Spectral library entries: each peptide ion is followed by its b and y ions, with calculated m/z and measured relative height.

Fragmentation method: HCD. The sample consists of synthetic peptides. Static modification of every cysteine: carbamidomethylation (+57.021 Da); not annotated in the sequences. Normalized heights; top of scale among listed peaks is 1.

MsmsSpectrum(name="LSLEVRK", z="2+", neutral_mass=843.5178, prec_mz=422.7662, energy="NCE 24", m_z=[147.113, 201.123, 266.166, 303.214, 314.207, 322.708, 349.713, 366.224, 402.282, 443.250, 531.325, 644.409, 698.420, 731.441], height=[0.055, 0.483, 0.008, 0.050, 0.018, 0.616, 0.016, 0.778, 0.267, 0.032, 0.522, 1.000, 0.052, 0.956], annotation=["y(1)", "b(2)", "y(4) 2+", "y(2)", "b(3)", "y(5) 2+", "b(6) 2+", "y(6) 2+", "y(3)", "b(4)", "y(4)", "y(5)", "b(6)", "y(6)"])

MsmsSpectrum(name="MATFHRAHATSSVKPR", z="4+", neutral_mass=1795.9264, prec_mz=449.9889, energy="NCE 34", m_z=[175.119, 203.085, 272.172, 293.687, 304.133, 337.203, 387.727, 400.267, 403.899, 423.246, 449.585, 491.775, 498.608, 499.335, 532.290, 555.969, 562.775, 586.367, 605.344, 649.807, 673.399, 673.874, 747.408, 774.447, 797.932, 845.484], height=[0.490, 0.301, 0.809, 0.193, 0.097, 0.134, 0.124, 0.650, 0.076, 0.172, 0.404, 0.114, 0.430, 0.308, 0.688, 0.661, 0.060, 0.499, 0.371, 0.079, 0.985, 1.000, 0.561, 0.780, 0.094, 0.395], annotation=["y(1)", "b(2)", "y(2)", "y(5) 2+", "b(3)", "y(6) 2+", "y(7) 2+", "y(3)", "y(11) 3+", "y(8) 2+", "y(12) 3+", "y(9) 2+", "y(13) 3+", "y(4)", "y(14) 3+", "y(15) 3+", "b(10) 2+", "y(5)", "y(11) 2+", "b(12) 2+", "y(6)", "y(12) 2+", "y(13) 2+", "y(7)", "y(14) 2+", "y(8)"])

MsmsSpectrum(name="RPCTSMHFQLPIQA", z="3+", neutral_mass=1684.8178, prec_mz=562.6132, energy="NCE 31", m_z=[218.114, 254.161, 428.250, 435.689, 509.223, 573.253, 602.271, 629.795, 678.321, 733.312, 734.863, 798.892, 870.371, 1017.439, 1145.498, 1258.582], height=[0.059, 0.005, 0.005, 0.103, 0.135, 0.960, 0.004, 1.000, 0.128, 0.033, 0.093, 0.005, 0.043, 0.027, 0.020, 0.032], annotation=["y(2)", "b(2)", "y(4)", "b(7) 2+", "b(8) 2+", "b(9) 2+", "b(5)", "b(10) 2+", "b(11) 2+", "b(6)", "b(12) 2+", "b(13) 2+", "b(7)", "b(8)", "b(9)", "b(10)"])

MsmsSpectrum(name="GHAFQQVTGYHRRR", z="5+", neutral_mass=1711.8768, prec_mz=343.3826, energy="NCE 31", m_z=[175.119, 195.088, 266.125, 271.130, 282.160, 312.694, 315.842, 331.220, 394.225, 413.193, 422.736, 434.238, 473.260, 522.794, 541.252], height=[1.000, 0.951, 0.916, 0.040, 0.169, 0.097, 0.404, 0.094, 0.109, 0.241, 0.590, 0.055, 0.877, 0.075, 0.091], annotation=["y(1)", "b(2)", "b(3)", "b(5) 2+", "y(6) 3+", "y(4) 2+", "y(7) 3+", "y(2)", "y(5) 2+", "b(4)", "y(6) 2+", "y(10) 3+", "y(7) 2+", "y(8) 2+", "b(5)"])

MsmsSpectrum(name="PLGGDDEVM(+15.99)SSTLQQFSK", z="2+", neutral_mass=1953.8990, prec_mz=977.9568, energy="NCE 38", m_z=[147.113, 211.144, 234.145, 268.166, 325.187, 381.213, 440.214, 509.272, 555.241, 637.330, 684.284, 750.414, 783.352, 851.462, 930.387, 938.494, 1025.526, 1172.562], height=[0.478, 0.790, 1.000, 0.542, 0.345, 0.884, 0.798, 0.510, 0.598, 0.437, 0.521, 0.329, 0.363, 0.184, 0.084, 0.259, 0.318, 0.130], annotation=["y(1)", "b(2)", "y(2)", "b(3)", "b(4)", "y(3)", "b(5)", "y(4)", "b(6)", "y(5)", "b(7)", "y(6)", "b(8)", "y(7)", "b(9)", "y(8)", "y(9)", "y(10)"])